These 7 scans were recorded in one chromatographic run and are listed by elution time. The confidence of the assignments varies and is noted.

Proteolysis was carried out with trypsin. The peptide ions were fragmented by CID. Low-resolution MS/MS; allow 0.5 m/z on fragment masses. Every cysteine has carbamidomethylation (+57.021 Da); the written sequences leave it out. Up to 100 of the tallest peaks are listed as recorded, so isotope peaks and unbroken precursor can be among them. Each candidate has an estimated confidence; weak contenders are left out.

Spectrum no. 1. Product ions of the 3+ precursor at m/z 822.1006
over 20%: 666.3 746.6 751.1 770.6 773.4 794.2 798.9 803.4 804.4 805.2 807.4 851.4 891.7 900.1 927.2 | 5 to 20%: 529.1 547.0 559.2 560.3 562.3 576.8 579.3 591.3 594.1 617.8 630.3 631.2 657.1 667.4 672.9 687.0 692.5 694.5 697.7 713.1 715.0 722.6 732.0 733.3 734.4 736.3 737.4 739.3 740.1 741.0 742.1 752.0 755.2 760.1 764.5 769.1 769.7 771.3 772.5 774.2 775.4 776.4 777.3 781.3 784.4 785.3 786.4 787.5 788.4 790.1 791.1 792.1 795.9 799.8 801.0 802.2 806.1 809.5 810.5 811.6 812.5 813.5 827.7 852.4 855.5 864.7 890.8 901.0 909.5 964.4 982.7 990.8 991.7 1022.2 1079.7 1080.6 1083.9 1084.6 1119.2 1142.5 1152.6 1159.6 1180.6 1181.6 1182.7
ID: LLAGQQAQNPQAGMVLSQRPAER at M+1 (highly likely, 85%)
Explained peaks: y_14²⁺ = 770.6, b_8 = 810.5, b_8 13C = 811.6, y_15²⁺ = 827.7, y_16²⁺ = 891.7, y_17²⁺ = 927.2, y_20²⁺ = 1083.9, y_21²⁺ = 1119.2

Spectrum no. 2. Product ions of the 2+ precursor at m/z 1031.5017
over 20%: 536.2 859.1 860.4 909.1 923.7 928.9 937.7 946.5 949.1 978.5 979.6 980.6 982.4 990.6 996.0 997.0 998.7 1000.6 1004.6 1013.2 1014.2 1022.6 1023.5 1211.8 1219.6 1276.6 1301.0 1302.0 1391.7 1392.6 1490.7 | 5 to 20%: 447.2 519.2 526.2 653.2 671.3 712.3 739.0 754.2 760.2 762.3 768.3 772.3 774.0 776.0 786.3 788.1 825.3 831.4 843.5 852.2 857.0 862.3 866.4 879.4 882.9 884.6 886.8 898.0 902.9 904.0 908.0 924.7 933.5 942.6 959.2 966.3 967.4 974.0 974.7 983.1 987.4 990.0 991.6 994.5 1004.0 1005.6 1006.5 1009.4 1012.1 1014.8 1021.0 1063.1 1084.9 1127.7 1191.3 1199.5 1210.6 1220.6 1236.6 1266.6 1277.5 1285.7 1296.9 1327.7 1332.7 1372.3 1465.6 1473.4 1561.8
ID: STGPASAVN[Deamidated]GPVPTIDASYEK (almost certain, 99%)
Explained peaks: y_4 = 526.2, b_8 = 671.3, y_6 = 712.3, b_9-H2O = 768.3, b_9 = 786.3, y_7 or b_10-H2O = 825.3, b_10 = 843.5, y_17²⁺ = 860.4, y_18²⁺ = 909.1, y_19²⁺ = 937.7, y_9-NH3 = 1006.5, precursor-H2O²⁺ = 1022.6, y_9 = 1023.5, y_11 = 1219.6, y_12 = 1276.6, y_12 13C = 1277.5, b_15-H2O = 1332.7, y_13 = 1391.7, y_13 13C = 1392.6, b_16 = 1465.6, y_14 = 1490.7, y_15 = 1561.8

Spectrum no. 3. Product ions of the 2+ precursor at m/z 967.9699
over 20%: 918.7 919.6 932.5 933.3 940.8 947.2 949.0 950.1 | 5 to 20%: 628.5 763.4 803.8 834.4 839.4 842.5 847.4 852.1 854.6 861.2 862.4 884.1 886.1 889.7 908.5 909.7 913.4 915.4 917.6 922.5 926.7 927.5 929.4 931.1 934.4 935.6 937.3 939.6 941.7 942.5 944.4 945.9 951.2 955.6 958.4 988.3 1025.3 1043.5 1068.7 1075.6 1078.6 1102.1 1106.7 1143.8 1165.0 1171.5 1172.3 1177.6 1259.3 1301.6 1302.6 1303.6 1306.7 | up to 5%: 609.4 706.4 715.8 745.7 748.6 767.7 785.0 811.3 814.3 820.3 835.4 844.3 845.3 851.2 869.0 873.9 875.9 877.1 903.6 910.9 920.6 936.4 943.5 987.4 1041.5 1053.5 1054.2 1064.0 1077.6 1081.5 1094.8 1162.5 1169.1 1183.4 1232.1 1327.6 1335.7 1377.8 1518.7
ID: GMVETDPEGALAGFDAVVR at M+1 (less likely, 35%)
Explained peaks: y_6 = 706.4, y_7 = 763.4, y_8 = 834.4, y_8 13C = 835.4, y_9-H2O = 929.4, precursor-H2O²⁺ = 958.4, b_10 = 987.4, y_11 = 1075.6, b_12 = 1171.5, y_13 = 1301.6, y_13 13C = 1302.6

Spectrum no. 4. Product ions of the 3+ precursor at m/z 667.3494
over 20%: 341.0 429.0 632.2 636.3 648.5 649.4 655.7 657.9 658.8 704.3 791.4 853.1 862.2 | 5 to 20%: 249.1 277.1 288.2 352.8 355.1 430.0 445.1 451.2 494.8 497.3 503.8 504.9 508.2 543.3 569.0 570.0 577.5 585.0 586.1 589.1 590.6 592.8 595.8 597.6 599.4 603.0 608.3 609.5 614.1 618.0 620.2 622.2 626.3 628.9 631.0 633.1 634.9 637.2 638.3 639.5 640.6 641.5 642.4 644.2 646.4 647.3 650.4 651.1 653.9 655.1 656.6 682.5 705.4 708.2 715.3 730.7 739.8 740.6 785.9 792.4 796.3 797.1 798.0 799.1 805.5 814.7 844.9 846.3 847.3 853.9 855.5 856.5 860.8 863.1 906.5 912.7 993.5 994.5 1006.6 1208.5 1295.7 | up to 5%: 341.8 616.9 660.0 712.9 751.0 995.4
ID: YIIMDPLFSQSPVGYIR at M+1 (almost certain, 99%)
Explained peaks: a_2 = 249.1, b_2 = 277.1, y_2 = 288.2, y_6²⁺ = 352.8, y_3 = 451.2, b_8²⁺ = 497.3, y_9²⁺ = 503.8, y_4 = 508.2, y_10²⁺ = 577.5, b_10-H2O²⁺ = 595.8, a_5 = 608.3, b_5 = 636.3, b_5 13C = 637.2, b_11-H2O²⁺ = 639.5, b_11²⁺ = 648.5, y_12²⁺ = 682.5, y_6 = 704.3, y_6 13C = 705.4, b_6-H2O = 715.3, y_13²⁺ = 739.8, y_7 = 791.4, y_7 13C = 792.4, y_14²⁺ = 805.5, b_7 = 846.3, b_7 13C = 847.3, y_15-H2O²⁺ = 853.1, b_15²⁺ = 856.5, y_15²⁺ = 862.2, b_8 = 993.5, b_8 13C = 994.5, y_9 = 1006.6, b_10 = 1208.5, b_11 = 1295.7

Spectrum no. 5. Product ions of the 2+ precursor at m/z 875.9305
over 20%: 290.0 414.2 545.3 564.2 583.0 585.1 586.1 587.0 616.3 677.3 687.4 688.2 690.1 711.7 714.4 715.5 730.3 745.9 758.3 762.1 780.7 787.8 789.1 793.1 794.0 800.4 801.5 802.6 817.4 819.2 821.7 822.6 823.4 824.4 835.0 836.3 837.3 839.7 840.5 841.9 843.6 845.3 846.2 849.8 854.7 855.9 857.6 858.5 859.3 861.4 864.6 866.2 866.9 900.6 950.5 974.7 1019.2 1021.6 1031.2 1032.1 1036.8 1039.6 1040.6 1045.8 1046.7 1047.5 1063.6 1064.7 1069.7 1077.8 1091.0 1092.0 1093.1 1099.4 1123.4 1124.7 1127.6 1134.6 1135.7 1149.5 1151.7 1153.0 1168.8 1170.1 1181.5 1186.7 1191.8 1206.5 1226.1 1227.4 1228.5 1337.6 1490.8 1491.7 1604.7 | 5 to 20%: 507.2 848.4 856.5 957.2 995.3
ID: FGDDEFGHMLVEILK at M+1 (almost certain, 99%)
Explained peaks: b_5 = 564.2, y_6 = 714.4, y_7 = 845.3, y_7 13C = 846.2, y_9-H2O = 1021.6, y_9 = 1039.6, y_9 13C = 1040.6, b_10 = 1149.5, y_10 = 1186.7, b_13 = 1490.8, b_13 13C = 1491.7

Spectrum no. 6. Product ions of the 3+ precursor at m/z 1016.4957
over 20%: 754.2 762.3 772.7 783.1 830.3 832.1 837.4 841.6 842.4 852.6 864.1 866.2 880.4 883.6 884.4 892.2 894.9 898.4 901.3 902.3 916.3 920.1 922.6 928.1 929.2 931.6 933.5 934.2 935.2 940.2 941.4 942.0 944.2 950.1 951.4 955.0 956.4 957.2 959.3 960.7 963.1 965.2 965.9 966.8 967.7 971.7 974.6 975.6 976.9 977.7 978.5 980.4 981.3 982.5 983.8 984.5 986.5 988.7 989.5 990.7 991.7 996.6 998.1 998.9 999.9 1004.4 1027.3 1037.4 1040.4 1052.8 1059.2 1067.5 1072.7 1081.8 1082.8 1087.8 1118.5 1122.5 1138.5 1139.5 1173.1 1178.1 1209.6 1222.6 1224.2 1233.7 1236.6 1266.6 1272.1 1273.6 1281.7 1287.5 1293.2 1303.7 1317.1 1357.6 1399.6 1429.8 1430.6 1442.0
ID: FENIPLGLAYYGFQEYTTSNYLESVK at M+1 (more likely than not, 80%)
Explained peaks: b_7-NH3 = 754.2, y_15²⁺ = 883.6, b_8 = 884.4, y_16²⁺ = 965.2, y_9 = 1040.4, y_18²⁺ = 1081.8, b_10 = 1118.5, y_19²⁺ = 1138.5, b_21²⁺ = 1236.6, y_22²⁺ = 1272.1, b_11 = 1281.7, b_22²⁺ = 1293.2, b_23²⁺ = 1357.6

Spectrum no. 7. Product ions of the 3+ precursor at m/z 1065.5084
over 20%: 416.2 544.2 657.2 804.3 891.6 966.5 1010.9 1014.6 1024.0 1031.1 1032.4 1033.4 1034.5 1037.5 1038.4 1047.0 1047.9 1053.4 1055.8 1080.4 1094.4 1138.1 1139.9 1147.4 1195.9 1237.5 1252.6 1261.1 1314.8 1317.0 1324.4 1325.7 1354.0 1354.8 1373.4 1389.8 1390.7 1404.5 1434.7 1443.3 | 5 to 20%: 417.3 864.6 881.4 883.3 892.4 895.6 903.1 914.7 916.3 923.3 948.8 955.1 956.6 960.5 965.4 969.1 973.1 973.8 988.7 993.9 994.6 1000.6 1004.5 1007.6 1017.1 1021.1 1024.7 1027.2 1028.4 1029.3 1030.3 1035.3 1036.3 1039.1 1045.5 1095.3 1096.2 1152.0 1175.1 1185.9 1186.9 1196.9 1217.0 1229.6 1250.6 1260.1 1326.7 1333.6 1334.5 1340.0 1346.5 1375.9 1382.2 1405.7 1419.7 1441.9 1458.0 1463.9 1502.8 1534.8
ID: MPEDLFLDDADAASGNSAAQGLLSFLGAPGSR at M+1 (highly likely, 90%)
Explained peaks: y_4 = 416.2, y_4 13C = 417.3, y_6 = 544.2, y_7 = 657.2, y_8 = 804.3, y_9 = 891.6, y_19²⁺ = 895.6, y_21²⁺ = 966.5, y_10 = 1004.5, y_22²⁺ = 1024.0, b_21²⁺ = 1039.1, b_10 = 1147.4, b_23²⁺ = 1152.0, b_26²⁺ = 1325.7, b_12 = 1333.6, b_12 13C = 1334.5, b_27²⁺ = 1354.0, y_14 = 1373.4, b_28²⁺ = 1389.8, b_13 = 1404.5, b_13 13C = 1405.7